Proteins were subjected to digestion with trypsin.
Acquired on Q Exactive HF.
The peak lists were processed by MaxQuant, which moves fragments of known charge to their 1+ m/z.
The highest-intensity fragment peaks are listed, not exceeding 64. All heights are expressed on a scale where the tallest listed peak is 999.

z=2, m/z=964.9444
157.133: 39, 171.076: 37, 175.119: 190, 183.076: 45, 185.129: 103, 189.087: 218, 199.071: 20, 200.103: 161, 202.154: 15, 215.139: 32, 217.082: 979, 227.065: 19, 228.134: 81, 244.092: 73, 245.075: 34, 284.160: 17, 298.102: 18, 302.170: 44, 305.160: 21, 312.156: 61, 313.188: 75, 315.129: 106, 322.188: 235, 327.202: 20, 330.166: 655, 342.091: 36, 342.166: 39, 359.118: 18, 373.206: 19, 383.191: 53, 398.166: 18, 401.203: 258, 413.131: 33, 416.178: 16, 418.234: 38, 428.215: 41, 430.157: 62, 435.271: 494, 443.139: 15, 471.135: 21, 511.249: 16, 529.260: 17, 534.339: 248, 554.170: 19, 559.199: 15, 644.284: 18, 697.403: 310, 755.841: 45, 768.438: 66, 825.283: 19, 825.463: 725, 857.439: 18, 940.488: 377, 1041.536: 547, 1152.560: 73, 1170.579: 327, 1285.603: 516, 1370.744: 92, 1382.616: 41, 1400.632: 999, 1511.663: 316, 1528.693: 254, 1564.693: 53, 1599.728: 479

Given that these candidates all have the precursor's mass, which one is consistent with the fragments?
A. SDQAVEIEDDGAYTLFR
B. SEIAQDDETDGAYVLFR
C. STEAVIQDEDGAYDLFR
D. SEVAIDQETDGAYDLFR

It is B, SEIAQDDETDGAYVLFR. The b and y ions that match come to 4 for A, 19 for B, 4 for C and 5 for D.

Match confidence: high
Fragment matches: 157.133 -> int. IA-CO, 175.119 -> y1, 185.129 -> int. IA, 189.087 -> a2, 199.071 -> b2-H2O, 200.103 -> int. AQ, 217.082 -> b2, 227.065 -> int. DE-H2O, 244.092 -> int. QD, 245.075 -> int. DE, 302.170 -> a3, 305.160 -> y2-NH3, 312.156 -> b3-H2O, 313.188 -> int. IAQ, 315.129 -> int. AQD, 322.188 -> y2, 330.166 -> b3, 359.118 -> int. QDD, 373.206 -> a4, 383.191 -> b4-H2O, 401.203 -> b4, 428.215 -> int. IAQD, 430.157 -> int. AQDD, 435.271 -> y3, 511.249 -> b5-H2O, 529.260 -> b5, 534.339 -> y4, 644.284 -> b6, 697.403 -> y5, 755.841 -> y13-H2O²⁺, 768.438 -> y6, 825.463 -> y7, 940.488 -> y8, 1041.536 -> y9, 1152.560 -> y10-H2O, 1170.579 -> y10, 1285.603 -> y11, 1382.616 -> y12-H2O, 1400.632 -> y12, 1511.663 -> y13-NH3, 1528.693 -> y13, 1599.728 -> y14